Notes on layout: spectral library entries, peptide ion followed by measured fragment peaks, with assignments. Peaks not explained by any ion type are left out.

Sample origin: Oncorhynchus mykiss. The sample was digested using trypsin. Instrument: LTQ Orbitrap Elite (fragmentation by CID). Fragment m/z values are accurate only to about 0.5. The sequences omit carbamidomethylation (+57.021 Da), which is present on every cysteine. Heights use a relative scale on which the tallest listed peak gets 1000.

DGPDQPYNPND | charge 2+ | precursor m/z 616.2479
328.15 ... 39 [y3-NH3+]
345.33 ... 249 [y3+]
385.17 ... 28 [b4+]
459.15 ... 111 [y4+]
495.19 ... 67 [b5-H2O+]
513.14 ... 940 [b5+]
607.60 ... 128 [prec-H2O++]
701.44 ... 29 [y6-H2O+]
702.36 ... 48 [y6-NH3+]
719.38 ... 1000 [y6+]
773.36 ... 96 [b7+]
887.34 ... 371 [b8+]
Assignment confidence: very strong

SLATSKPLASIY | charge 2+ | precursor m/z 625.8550
200.98 ... 87 [b2+]
442.37 ... 79 [b5-H2O+]
453.11 ... 93 [y4+]
460.01 ... 359 [b5+]
535.33 ... 513 [b11++]
588.43 ... 106 [b6+]
616.87 ... 1000 [prec-H2O++]
663.50 ... 216 [y6+]
664.55 ... 115 [y6+ iso1]
770.53 ... 185 [a8+]
798.50 ... 106 [b8+]
869.51 ... 273 [b9+]
878.48 ... 68 [y8+]
938.53 ... 293 [b10-H2O+]
956.34 ... 368 [b10+]
1069.74 ... 175 [b11+]
Assignment confidence: very strong

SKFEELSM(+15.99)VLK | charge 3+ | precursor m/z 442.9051
129.27 ... 43 [y1-H2O+]
147.32 ... 66 [y1+]
198.20 ... 42 [b2-H2O+]
216.14 ... 79 [b2+]
260.34 ... 60 [y2+]
297.35 ... 168 [y5++]
311.49 ... 54 [b5++]
344.92 ... 144 [y6-H2O++]
353.73 ... 574 [y6++]
358.87 ... 121 [b6-H2O++]
359.50 ... 96 [y3+ or b6-NH3++]
367.80 ... 546 [b6++]
411.25 ... 37 [b7++]
437.04 ... 577 [prec-H2O+++]
492.52 ... 135 [b4+]
506.51 ... 122 [y4+]
525.46 ... 125 [b9-H2O++]
534.36 ... 242 [b9++]
547.49 ... 220 [y9-H2O++]
556.38 ... 120 [y9++]
582.07 ... 123 [b10-H2O++]
590.90 ... 592 [b10++]
593.39 ... 1000 [y5+]
621.38 ... 333 [b5+]
688.53 ... 71 [y6-H2O+]
706.60 ... 126 [y6+]
734.31 ... 113 [b6+]
Assignment confidence: very strong

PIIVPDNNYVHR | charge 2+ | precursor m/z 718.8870
211.15 ... 16 [b2+]
312.29 ... 18 [y2+]
324.21 ... 114 [b3+]
395.37 ... 85 [a4+]
423.21 ... 148 [b4+]
507.80 ... 103 [y8++]
614.05 ... 77 [y10++]
635.39 ... 19 [b6+]
802.43 ... 66 [y6+]
997.66 ... 23 [y8-NH3+]
1014.53 ... 1000 [y8+]
1015.63 ... 198 [y8+ iso1]
1113.58 ... 105 [y9+]
1114.70 ... 35 [y9+ iso1]
1226.61 ... 41 [y10+]
Assignment confidence: very strong

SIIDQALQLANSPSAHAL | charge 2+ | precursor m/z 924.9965
595.45 ... 970 [y6+]
596.50 ... 147 [y6+ iso1]
664.40 ... 92 [y7-H2O+]
682.35 ... 924 [y7+]
683.42 ... 159 [y7+ iso1]
741.40 ... 138 [b7+]
768.36 ... 80 [y15++]
778.36 ... 87 [y8-H2O+]
779.47 ... 299 [y8-NH3+]
780.40 ... 75 [y8-NH3+ iso1]
796.34 ... 677 [y8+]
797.54 ... 141 [y8+ iso1]
859.41 ... 148 [b17++]
867.57 ... 702 [y9+]
868.62 ... 141 [y9+ iso1]
869.55 ... 143 [b8+]
870.65 ... 62 [b8+ iso1]
916.00 ... 473 [prec-H2O++]
964.52 ... 276 [b9-H2O+]
965.58 ... 134 [b9-H2O+ iso1]
980.52 ... 438 [y10+]
982.58 ... 299 [b9+]
983.59 ... 135 [b9+ iso1]
1035.57 ... 313 [b10-H2O+]
1053.58 ... 472 [b10+]
1054.56 ... 116 [b10+ iso1]
1108.55 ... 260 [y11+]
1109.71 ... 76 [y11+ iso1]
1149.63 ... 61 [b11-H2O+]
1150.62 ... 123 [b11-NH3+]
1167.75 ... 515 [b11+]
1168.71 ... 164 [b11+ iso1]
1236.61 ... 178 [b12-H2O+]
1237.75 ... 119 [b12-H2O+ iso1]
1254.60 ... 1000 [b12+]
1255.68 ... 422 [b12+ iso1]
1292.74 ... 78 [y13+]
Assignment confidence: very strong